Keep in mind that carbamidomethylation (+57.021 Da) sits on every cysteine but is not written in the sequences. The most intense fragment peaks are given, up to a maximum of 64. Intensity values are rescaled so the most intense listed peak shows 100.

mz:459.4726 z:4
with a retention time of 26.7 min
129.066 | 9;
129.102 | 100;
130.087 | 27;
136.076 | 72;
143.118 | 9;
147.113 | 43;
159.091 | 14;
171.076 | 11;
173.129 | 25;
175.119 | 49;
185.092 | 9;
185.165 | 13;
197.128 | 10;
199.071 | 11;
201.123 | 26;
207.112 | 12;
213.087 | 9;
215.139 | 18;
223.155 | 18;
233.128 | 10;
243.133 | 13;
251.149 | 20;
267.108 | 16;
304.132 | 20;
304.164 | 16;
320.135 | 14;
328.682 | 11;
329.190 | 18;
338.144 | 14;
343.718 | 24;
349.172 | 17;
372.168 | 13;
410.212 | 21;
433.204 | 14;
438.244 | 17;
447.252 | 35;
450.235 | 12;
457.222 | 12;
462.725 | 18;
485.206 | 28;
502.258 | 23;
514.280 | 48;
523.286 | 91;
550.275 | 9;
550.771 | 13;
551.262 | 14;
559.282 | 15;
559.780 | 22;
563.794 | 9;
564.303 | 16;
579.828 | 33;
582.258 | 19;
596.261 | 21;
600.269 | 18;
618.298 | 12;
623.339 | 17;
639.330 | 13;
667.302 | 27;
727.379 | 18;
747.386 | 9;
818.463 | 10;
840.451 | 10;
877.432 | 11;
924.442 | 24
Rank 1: KHEAIETDIMAYEER [90%]
PTMs: none
Error: +2.5 ppm
Cleavages seen: 6 of 14
Annotation: immonium Y 136.076, y1 175.119, y2 304.164, y3 433.204, b8^2+ 462.725, y4 596.261, y5 667.302, b8 924.442

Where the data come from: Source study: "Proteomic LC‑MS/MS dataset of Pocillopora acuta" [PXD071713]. Species of origin: Pocillopora acuta. Sample details: material: whole larvae (pool of 10); time: stage 4 settler. The enzyme used for digestion was trypsin. For these measurements the instrument was Q Exactive HF and fragmentation was done by HCD.